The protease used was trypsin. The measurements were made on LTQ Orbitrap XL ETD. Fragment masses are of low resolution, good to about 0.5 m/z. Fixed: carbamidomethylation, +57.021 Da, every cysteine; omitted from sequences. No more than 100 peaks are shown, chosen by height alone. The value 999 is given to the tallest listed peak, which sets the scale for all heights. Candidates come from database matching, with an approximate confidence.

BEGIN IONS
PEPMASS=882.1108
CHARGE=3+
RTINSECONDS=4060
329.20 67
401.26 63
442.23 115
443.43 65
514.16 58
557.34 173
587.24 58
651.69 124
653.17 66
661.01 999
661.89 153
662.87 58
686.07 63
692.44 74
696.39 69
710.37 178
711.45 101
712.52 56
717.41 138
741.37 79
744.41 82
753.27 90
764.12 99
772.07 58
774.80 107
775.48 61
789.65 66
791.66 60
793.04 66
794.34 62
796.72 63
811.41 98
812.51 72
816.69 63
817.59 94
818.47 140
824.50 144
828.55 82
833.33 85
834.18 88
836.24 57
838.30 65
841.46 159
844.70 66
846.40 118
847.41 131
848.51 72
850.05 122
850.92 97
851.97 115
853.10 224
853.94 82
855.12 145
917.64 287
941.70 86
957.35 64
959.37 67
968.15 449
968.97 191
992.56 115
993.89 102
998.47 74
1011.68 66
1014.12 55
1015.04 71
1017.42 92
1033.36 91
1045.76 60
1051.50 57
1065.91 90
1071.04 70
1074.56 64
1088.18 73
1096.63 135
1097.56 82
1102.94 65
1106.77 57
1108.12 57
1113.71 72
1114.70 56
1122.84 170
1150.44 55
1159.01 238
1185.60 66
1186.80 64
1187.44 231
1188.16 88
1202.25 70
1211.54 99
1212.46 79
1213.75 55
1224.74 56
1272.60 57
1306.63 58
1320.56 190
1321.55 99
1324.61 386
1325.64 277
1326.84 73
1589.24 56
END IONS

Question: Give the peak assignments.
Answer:
y3 +GPR: 329.20
y4 +I: 442.23
y5 +D: 557.34
y7 +AL: 741.37
y9 +YM[+15.9949]: 1051.50
y12 +PDG: 1320.56
y12 2+: 661.01
y13 2+ +I: 717.41
y14 2+ +D: 774.80
y15 2+ +V: 824.50
y16 2+ +G: 853.10
y17 2+ +E: 917.64
y18 2+ +T: 968.15
y19 2+ +V: 1017.42
y21 2+ +PL: 1122.84
b4: 401.26
b7 +PLV: 710.37
b8 +T: 811.41
b11 +EGV: 1096.63
b12 +D: 1211.54
b13 +I: 1324.61
b22 2+: 1159.01
b23 2+ +G: 1187.44
b7-H2O: 692.44
b13-H2O: 1306.63
b11 isotope: 1097.56
b12 isotope: 1212.46
y12 isotope: 1321.55
b13 isotope: 1325.64

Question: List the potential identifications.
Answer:
#1 AVETPLVTEGVDIPDGYM[+15.9949]ALDIGPR (high)